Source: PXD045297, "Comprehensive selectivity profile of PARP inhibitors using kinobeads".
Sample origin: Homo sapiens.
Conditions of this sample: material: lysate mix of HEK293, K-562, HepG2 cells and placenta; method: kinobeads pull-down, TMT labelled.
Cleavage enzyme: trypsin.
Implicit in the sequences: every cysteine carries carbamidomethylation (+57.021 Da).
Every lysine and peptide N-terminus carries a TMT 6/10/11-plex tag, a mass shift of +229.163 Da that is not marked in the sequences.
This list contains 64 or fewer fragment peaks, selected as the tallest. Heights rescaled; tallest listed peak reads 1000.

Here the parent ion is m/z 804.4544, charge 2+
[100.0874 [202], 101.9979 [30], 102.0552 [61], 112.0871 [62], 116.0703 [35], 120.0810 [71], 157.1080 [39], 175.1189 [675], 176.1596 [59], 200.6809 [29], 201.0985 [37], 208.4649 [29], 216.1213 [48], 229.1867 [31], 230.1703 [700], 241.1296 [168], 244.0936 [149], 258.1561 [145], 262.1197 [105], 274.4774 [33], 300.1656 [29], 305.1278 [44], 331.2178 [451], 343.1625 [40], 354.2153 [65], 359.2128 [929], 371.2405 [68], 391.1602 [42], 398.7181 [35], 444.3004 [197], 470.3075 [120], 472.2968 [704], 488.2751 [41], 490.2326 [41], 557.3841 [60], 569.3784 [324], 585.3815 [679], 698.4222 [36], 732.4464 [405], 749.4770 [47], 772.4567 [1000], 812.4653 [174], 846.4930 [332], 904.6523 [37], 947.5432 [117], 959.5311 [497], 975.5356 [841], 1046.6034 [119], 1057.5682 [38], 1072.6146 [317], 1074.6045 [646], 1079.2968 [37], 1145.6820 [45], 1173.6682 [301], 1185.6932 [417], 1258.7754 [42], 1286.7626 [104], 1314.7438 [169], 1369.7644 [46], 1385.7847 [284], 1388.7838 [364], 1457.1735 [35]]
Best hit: ELLFNEVVIM(+15.99)R [99%]
PTMs: oxidation on M10; Molecular formula: C70[13C]4H123N16[15N]O20S; Cleavages seen: 10 of 10; Neutral mass: 1606.894 Da
Peak identities:
- precursor-CH4SO 2+, 772.4567
- b(1), 359.2128
- b(6), 975.5356
- b(2), 472.2968
- intact tag, 230.1703
- b(3), 585.3815
- y(1), 175.1189
- b(7), 1074.6045
- y(8)-CH4SO, 959.5311
- a(1), 331.2178
- y(10)-CH4SO, 1185.6932
- b(4), 732.4464
- b(5), 846.4930
- y(5)-CH4SO, 569.3784
- y(9)-CH4SO, 1072.6146
- b(8), 1173.6682
- a(2), 444.3004
- y(7)-CH4SO, 812.4653
- internal NE, 244.0936
- y(2)-CH4SO, 258.1561
- y(4)-CH4SO, 470.3075
- a(7), 1046.6034
- a(6), 947.5432
- internal FN, 262.1197
- b(9), 1286.7626
- immonium F, 120.0810
- y(3)-CH4SO, 371.2405
- immonium R-NH3, 112.0871
- immonium E, 102.0552
- a(3), 557.3841
- a(8), 1145.6820
- y(2)-NH3, 305.1278
- internal FNE, 391.1602
- internal FNEV, 490.2326
- internal NEV, 343.1625
- y(1)-H2O, 157.1080
- b(7)-NH3, 1057.5682
- y(6)-CH4SO, 698.4222